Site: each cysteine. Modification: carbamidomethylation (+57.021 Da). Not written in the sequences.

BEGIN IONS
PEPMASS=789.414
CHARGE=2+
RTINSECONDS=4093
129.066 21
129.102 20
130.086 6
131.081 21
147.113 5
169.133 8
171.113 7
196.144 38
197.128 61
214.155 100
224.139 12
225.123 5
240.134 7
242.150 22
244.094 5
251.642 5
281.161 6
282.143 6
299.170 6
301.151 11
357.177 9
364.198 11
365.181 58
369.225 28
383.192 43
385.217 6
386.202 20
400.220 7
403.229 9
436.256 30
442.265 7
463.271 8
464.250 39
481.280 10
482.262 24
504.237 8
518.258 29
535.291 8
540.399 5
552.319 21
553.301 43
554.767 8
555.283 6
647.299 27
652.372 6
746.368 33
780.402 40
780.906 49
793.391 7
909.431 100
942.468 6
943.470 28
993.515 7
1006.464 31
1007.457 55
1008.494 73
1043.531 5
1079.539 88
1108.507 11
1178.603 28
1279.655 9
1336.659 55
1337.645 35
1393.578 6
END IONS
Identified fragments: y1-H2O+ at 129.102 | y1-NH3+ at 130.086 | y1+ at 147.113 | internal IG at 171.113 | a2+ at 214.155 | b2-H2O+ at 224.139 | b2-NH3+ at 225.123 | b2+ at 242.150 | internal DQ at 244.094 | b3-H2O+ at 281.161 | b3-NH3+ at 282.143 | b3+ at 299.170 | b4-NH3+ at 383.192 | y3-H2O+ at 385.217 | y3-NH3+ at 386.202 | b4+ at 400.220 | y3+ at 403.229 | b5-H2O+ at 481.280 | b5-NH3+ at 482.262 | y4+ at 518.258 | b6-H2O+ at 552.319 | b6-NH3+ at 553.301 | y5+ at 647.299 | b7-NH3+ at 652.372 | y6+ at 746.368 | prec-H2O++ at 780.402 | prec-NH3++ at 780.906 | y7+ at 909.431 | y8+ at 1008.494 | b10-NH3+ at 1043.531 | y9+ at 1079.539 | y10+ at 1178.603 | y11+ at 1279.655 | y12+ at 1336.659
First choice: QIGTVAVYVEDQQK 0.99
Modified residues: none
Formula: C69H112N18O24
Intensity explained: 61%
Cleavages seen: 11 of 13
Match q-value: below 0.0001
Order not shown by the fragments: Q1-I2

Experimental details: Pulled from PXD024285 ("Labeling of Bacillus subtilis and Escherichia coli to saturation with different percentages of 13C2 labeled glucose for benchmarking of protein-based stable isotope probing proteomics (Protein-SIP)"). Species in the dataset: Escherichia coli and Bacillus subtilis subsp. subtilis 6051-HGW. Benchmark for protein-based stable isotope probing: Escherichia coli and Bacillus subtilis pure cultures were grown to saturation labeling with glucose in which 0 to 10% was replaced by single-carbon labeled 13C2 glucose (eight levels, triplicate cultures). Proteomes were measured to test algorithms estimating 13C content of peptides. The sample: strain: ATCC 6051; material: cells; medium: Bacillus minimal medium with glucose; treatment: glucose-2-13C labeling; dose: 0% 13C2 glucose (natural abundance). Protease: trypsin. Spectra from Q Exactive Plus, fragmentation method HCD.